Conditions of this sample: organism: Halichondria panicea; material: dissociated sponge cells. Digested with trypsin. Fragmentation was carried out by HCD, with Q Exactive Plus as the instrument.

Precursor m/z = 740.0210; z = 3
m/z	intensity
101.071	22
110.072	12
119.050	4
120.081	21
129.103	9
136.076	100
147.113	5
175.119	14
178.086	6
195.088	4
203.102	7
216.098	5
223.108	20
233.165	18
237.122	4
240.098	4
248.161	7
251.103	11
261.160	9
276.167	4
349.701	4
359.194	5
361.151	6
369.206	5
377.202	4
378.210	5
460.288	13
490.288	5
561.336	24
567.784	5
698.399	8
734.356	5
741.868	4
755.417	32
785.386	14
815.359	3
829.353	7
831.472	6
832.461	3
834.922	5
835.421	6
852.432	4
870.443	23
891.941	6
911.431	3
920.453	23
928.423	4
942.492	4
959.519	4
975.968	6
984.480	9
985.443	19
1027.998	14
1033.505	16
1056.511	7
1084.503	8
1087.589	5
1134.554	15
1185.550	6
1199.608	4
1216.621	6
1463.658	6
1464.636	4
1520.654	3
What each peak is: no ion series assigned
Proposed sequence: no reliable match
Neutral mass: 2217.041 Da